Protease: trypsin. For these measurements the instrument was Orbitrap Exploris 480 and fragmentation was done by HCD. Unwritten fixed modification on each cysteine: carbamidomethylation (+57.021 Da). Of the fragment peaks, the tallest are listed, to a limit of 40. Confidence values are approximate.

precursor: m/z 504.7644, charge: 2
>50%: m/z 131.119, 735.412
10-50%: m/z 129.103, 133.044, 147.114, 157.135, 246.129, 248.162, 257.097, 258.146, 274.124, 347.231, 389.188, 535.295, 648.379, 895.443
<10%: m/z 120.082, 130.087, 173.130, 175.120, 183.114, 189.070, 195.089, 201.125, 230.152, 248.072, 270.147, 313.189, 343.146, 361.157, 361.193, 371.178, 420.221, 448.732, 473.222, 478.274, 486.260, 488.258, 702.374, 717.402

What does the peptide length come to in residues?
It has 9 residues.

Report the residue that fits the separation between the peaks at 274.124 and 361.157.
The gap is 87.033, which matches serine (S), residue mass 87.032.

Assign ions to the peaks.
y_1-H2O+: 129.103
y_1-NH3+: 130.087
imm C(cam): 133.044
y_1+: 147.114
int(SL-CO): 173.130
int(SL-H2O): 183.114
int(GM): 189.070
int(SL): 201.125
y_2-H2O+: 230.152
a_2+: 246.129
int(CS): 248.072
y_2+: 248.162
int(SLG): 258.146
b_2+: 274.124
b_3-H2O+: 343.146
y_3+: 347.231
b_3+: 361.157
int(SLGM): 389.188
y_4+: 478.274
y_5+: 535.295
y_6+: 648.379
y_7-H2O+: 717.402
y_7+: 735.412
y_8+: 895.443

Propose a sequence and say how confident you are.
#1 LCSLGMVTK (99%)

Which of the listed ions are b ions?
b2 and b3.